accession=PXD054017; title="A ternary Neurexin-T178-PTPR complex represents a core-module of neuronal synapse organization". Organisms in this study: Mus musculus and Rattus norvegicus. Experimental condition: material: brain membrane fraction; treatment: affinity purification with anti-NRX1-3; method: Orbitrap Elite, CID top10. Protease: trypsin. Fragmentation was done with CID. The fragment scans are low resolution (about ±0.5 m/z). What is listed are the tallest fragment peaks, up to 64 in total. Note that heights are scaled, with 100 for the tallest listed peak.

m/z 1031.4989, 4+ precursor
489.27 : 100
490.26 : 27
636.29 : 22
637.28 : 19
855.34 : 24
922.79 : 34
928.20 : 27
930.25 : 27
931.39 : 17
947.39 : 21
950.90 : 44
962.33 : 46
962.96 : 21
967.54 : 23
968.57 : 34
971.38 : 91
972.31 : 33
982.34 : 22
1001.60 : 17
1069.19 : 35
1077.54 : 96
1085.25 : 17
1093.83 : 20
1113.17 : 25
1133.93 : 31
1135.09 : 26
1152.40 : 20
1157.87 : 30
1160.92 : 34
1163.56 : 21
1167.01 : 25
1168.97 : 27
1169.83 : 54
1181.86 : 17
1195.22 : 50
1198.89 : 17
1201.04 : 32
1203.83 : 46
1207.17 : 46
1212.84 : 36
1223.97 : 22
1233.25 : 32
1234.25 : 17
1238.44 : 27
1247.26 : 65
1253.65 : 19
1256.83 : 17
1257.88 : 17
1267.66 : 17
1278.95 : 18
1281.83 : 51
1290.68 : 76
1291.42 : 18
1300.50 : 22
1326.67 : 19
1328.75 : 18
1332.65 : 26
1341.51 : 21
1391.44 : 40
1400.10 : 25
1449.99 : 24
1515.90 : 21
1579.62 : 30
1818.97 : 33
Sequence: EWYQQTHEQQQQLNVLVLASSSTVVMQDESFPAC(+71.04)K - very low, 35%
Measured neutral mass: 4121.966 Da
Marked peaks: 489.27 is y4, 490.26 is y4+i, 636.29 is y5, 967.54 is y8, 971.38 is b15^2, 1133.93 is b18^2, 1168.97 is b19^2, 1198.89 is y22^2, 1203.83 is b20-H2O^2, 1212.84 is b20^2, 1247.26 is b21-H2O^2, 1290.68 is b22-H2O^2, 1341.51 is b10-NH3 or b23-H2O^2, 1400.10 is b24^2